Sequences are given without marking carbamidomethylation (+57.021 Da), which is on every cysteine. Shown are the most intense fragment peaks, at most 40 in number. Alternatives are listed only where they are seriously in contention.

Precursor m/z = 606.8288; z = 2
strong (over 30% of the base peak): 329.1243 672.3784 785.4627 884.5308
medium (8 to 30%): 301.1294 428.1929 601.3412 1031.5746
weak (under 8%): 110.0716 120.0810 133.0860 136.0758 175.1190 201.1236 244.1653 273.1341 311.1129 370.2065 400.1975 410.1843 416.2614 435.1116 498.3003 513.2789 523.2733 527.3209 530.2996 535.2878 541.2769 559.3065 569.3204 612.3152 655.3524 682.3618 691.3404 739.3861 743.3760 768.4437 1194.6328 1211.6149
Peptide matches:
1) (+27.99)-YHVLAANLGAR | 80%
2) anything else | 20%
Precursor neutral mass: 1211.643 Da
Peaks accounted for:
ion	m/z
imm. H	110.0716
imm. Y	136.0758
y1	175.1190
a2	301.1294
b2-H2O	311.1129
b2	329.1243
internal-LAAN	370.2065
a3	400.1975
b3-H2O	410.1843
y4	416.2614
b3	428.1929
y5-NH3	513.2789
y5	530.2996
b4	541.2769
y6	601.3412
b5	612.3152
y7-NH3	655.3524
y7	672.3784
y8	785.4627
y9	884.5308

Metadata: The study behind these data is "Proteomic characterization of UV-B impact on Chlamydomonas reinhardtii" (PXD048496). The sample originates from Chlamydomonas reinhardtii. Protease used: trypsin. Run on Q Exactive HF.